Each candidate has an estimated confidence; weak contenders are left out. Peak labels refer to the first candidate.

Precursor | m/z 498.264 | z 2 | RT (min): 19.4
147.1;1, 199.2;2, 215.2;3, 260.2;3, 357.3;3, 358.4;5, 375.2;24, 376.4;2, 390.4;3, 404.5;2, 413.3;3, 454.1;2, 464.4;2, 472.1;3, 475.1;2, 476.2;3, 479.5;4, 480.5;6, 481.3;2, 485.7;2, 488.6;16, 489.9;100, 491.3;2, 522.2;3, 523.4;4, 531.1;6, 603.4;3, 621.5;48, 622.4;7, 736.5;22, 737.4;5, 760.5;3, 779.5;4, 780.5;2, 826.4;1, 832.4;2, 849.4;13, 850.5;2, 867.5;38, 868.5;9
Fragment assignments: [(147.1, "y1 +K"), (621.5, "y5"), (736.5, "y6 +D"), (867.5, "y7 +M"), (375.2, "b3 +KMD"), (849.4, "b7"), (603.4, "y5-H2O"), (357.3, "b3-H2O"), (832.4, "b7-NH3"), (376.4, "b3 isotope"), (622.4, "y5 isotope"), (737.4, "y6 isotope"), (850.5, "b7 isotope"), (868.5, "y7 isotope")]
Candidates: {"KMDPTYIK": "99%"}
Elemental formula: C45H74N10O13S; Calculated mass: 994.5158 Da; Explained intensity: 49%; Bond coverage: 4 of 7; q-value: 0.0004; Order taken from the database: P4-I7

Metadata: The biological material was derived from Magallana gigas. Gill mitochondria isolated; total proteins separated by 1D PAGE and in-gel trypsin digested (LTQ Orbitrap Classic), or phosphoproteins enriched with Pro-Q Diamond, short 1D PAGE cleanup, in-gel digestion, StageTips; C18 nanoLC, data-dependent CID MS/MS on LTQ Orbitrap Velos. Recorded for this sample: material: gill mitochondria. Digestion was done with trypsin. For these spectra the fragmentation method was CID. Fragment tolerance: 0.5 m/z.